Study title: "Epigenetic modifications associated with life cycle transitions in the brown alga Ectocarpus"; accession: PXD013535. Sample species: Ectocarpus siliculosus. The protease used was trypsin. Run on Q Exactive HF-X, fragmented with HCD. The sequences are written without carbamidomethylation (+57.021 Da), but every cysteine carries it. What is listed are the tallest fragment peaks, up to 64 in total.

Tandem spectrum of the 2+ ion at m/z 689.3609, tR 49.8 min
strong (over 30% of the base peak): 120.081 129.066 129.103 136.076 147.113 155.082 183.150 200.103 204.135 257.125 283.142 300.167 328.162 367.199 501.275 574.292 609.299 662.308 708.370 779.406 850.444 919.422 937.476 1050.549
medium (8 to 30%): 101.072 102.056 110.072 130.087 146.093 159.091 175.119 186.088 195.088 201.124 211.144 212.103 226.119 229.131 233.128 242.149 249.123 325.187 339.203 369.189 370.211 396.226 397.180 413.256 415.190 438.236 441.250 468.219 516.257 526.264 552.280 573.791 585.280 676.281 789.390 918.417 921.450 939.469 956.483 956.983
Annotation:
147.11  y1
204.14  y2
367.20  y3
438.24  y4
552.28  y5
609.30  y6
708.37  y7
779.41  y8
850.44  y9
937.48  y10
129.07  b2
200.10  b3
257.13  b4
328.16  b5
441.25  b6
129.10  y1-H2O
130.09  y1-NH3
101.07  a2
229.13  a4
300.17  a5
186.09  internal-NA
201.12  internal-LS
242.15  internal-GAL
136.08  imm(Y)
Interpretation: GAAGALSAAVGNAYGK
Probability: 0.99
Formula: C59H96N18O20
Calculated monoisotopic mass: 1376.7048 Da
Mass error: +1.8 ppm
Bonds covered: 14 of 15
Protein: Uncharacterized protein (Esi_0387_0002, D7FZT4)
Residues: 427-442